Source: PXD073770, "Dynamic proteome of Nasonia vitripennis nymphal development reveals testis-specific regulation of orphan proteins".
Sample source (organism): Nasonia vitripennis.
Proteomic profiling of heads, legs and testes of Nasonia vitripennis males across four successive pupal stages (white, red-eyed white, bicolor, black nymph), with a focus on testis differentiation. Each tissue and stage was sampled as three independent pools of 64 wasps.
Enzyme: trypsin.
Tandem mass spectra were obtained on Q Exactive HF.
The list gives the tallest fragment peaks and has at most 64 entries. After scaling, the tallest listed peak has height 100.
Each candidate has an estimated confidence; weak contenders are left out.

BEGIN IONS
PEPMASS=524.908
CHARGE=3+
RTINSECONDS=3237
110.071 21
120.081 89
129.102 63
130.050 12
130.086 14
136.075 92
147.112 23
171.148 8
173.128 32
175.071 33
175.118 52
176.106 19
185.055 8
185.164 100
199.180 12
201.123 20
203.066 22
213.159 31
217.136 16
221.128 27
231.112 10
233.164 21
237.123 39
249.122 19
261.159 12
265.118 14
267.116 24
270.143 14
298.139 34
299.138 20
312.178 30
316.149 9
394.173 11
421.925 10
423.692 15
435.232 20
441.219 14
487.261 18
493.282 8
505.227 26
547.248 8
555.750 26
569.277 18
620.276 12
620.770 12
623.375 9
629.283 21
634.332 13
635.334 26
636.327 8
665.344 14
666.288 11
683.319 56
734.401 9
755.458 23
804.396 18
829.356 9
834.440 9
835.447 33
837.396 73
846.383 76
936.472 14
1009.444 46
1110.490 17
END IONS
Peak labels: 110.071 = immonium H; 120.081 = immonium F; 136.075 = immonium Y; 173.128 = internal SI-CO; 175.071 = a(2); 175.118 = y(1); 185.055 = b(2)-H2O; 201.123 = internal SI; 203.066 = b(2); 221.128 = internal FT-CO; 231.112 = internal FT-H2O; 233.164 = internal IF-CO; 237.123 = internal TY-CO; 249.122 = internal FT; 261.159 = internal IF; 265.118 = internal TY; 298.139 = b(3)-H2O; 312.178 = y(2); 316.149 = b(3); 423.692 = y(6)++; 441.219 = y(3); 505.227 = y(7)++; 555.750 = y(8)++; 569.277 = y(4); 620.276 = y(9)-H2O++; 620.770 = y(9)-NH3++; 629.283 = y(9)++; 666.288 = y(5)-NH3; 683.319 = y(5); 829.356 = y(6)-NH3; 846.383 = y(6); 1009.444 = y(7); 1110.490 = y(8)
Peptide call: DSIFTYYNQEHR (0.99)
Modified residues: none; Matched intensity: 58%; Precursor neutral mass: 1571.702 Da; Order not shown by the fragments: D1-S2